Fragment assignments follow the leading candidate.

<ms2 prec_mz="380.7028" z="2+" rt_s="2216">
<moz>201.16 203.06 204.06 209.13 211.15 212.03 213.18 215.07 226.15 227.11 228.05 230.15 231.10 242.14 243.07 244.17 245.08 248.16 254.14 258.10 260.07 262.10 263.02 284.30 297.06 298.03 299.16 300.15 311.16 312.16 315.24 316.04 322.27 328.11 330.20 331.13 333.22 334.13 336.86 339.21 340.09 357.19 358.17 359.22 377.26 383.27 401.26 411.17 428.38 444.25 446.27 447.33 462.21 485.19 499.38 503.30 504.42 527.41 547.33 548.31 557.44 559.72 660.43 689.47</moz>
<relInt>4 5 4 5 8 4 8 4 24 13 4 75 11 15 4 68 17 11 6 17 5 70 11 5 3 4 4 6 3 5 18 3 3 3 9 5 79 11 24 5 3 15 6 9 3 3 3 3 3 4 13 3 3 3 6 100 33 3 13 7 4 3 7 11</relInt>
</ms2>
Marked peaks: 230.15 a2, 244.17 y2-H2O, 258.10 b2, 262.10 y2, 297.06 b3-H2O, 315.24 b3, 333.22 y3, 446.27 y4, 447.33 y4 13C, 499.38 b5, 503.30 y5, 504.42 y5 13C, 689.47 y6
Best candidate: AWGIADK
Certainty: 98%
Modified residues: none
Calculated monoisotopic mass: 759.3915 Da
Error: -0.6 ppm
Explained intensity: 59%
Bond coverage: 5 of 6
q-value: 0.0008
Peptide ends: one end was not made by the enzyme
Order taken from the database: D6-K7

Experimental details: Species of origin: Arabidopsis thaliana. The sample: genotype: DCS6 overexpression (YFP tag); treatment: immunoprecipitation bait DCS6 (YFP tag). Proteolysis was carried out with trypsin. Acquisition: HCD on Orbitrap Fusion. Fragment m/z values are accurate only to about 0.5.